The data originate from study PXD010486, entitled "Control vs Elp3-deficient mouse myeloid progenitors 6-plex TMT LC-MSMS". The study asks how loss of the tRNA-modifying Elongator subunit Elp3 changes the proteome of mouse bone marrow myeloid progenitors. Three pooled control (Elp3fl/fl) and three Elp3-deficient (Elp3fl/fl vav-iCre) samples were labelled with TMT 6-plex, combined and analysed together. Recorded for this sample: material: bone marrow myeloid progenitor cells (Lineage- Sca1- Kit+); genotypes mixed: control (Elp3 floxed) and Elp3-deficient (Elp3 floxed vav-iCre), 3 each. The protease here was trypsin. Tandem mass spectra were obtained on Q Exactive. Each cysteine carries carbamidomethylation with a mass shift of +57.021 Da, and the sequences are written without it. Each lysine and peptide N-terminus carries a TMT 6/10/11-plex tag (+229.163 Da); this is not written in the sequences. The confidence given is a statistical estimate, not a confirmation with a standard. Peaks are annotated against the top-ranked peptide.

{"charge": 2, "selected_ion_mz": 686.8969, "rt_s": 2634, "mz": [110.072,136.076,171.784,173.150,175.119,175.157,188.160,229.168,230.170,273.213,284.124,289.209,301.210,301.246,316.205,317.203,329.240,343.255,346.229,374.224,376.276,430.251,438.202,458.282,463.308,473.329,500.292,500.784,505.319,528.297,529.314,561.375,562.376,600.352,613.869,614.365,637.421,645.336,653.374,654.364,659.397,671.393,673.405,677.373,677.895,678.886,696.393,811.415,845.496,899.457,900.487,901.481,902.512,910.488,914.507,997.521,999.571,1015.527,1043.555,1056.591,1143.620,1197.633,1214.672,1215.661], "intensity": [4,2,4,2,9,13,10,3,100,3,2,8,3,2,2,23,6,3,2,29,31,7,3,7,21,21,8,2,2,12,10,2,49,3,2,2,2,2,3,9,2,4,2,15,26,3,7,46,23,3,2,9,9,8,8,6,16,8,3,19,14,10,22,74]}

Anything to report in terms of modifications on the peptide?
No.

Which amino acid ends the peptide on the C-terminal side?
K, lysine.

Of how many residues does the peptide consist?
It has 10 residues.

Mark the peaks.
- y1 +K, 376.28
- y2 +S, 463.31
- y3 +V, 562.38
- y6 +PAD, 845.50
- y7 +G, 902.51
- y8 +P, 999.57
- y8++, 500.29
- y9 +G, 1056.59
- b1 +S, 317.20
- b2 +G, 374.22
- b4 +PG, 528.30
- b6 +PA, 696.39
- b7 +D, 811.42
- b8 +V, 910.49
- b9 +S, 997.52
- y4-H2O, 659.40
- a1, 289.21
- a2, 346.23
- precursor-H2O++, 677.90
- int PAD, 284.12
- int PGPAD, 438.20
- tag ion, 230.17

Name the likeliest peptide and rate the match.
SGPGPADVSK
Confidence: 99%
Next best: nothing close

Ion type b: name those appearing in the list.
b1, b2, b4, b6, b7, b8 and b9.

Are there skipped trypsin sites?
Zero missed sites.

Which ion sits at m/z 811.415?
The annotation at m/z 811.415 is b7, which stands for the first 7 residues (SGPGPAD), charge 1+.

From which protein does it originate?
Filamin-A (Flna, Q8BTM8), residues 2550 to 2559.